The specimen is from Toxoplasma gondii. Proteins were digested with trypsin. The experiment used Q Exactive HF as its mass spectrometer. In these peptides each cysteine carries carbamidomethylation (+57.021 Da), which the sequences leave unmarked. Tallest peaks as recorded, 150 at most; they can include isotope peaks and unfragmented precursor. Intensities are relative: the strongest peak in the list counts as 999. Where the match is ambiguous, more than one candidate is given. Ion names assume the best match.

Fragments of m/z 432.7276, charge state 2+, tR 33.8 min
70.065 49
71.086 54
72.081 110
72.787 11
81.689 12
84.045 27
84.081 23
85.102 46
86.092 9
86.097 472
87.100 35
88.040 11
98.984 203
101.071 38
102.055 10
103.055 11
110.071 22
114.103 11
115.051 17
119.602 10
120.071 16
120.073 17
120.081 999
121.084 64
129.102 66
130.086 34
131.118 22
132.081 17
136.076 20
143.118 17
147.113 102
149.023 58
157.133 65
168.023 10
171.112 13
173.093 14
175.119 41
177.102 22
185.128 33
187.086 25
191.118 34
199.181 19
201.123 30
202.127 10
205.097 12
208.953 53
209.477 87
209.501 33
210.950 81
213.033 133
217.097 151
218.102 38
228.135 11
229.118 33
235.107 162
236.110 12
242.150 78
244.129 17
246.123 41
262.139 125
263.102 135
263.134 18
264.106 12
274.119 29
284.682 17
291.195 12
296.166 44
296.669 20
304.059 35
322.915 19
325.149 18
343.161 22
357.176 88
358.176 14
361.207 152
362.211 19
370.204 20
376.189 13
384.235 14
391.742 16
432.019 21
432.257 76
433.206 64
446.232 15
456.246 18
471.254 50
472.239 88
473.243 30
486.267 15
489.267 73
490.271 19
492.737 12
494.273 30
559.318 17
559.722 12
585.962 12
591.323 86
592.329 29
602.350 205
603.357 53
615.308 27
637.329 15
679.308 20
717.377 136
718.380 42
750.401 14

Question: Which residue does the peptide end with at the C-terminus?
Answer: Lysine [K].

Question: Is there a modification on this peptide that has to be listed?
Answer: The answer is no.

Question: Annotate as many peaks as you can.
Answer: 147.113 is y1 +K, 262.139 is y2 +D, 361.207 is y3 +V, 489.267 is y4 +Q, 602.350 is y5 +I, 717.377 is y6 +D, 263.102 is b2 +FD, 376.189 is b3 +I, 129.102 is y1-H2O, 130.086 is y1-NH3, 244.129 is y2-H2O, 471.254 is y4-H2O, 472.239 is y4-NH3, 235.107 is a2, 201.123 is DI-CO internal, 228.135 is QV internal, 229.118 is DI internal, 242.150 is IQ internal, 343.161 is QVD internal, 357.176 is DIQ internal, 456.246 is DIQV internal, 72.081 is V immonium, 84.045 is Q-NH3 immonium, 84.081 is K-NH3 immonium, 86.097 is L/I immonium, 88.040 is D immonium, 101.071 is Q immonium, 120.081 is F immonium, 87.100 is L/I immonium isotope, 121.084 is F immonium isotope, 202.127 is DI-CO internal isotope, 236.110 is a2 isotope, 264.106 is b2 isotope, 358.176 is DIQ internal isotope, 362.211 is y3 isotope, 473.243 is y4-NH3 isotope, 490.271 is y4 isotope, 603.357 is y5 isotope, 718.380 is y6 isotope

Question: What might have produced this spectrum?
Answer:
1. FDIQVDK (firm)

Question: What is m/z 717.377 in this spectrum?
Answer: The ion y6 gives the peak at m/z 717.377; it corresponds to the last 6 residues (DIQVDK), charge 1+.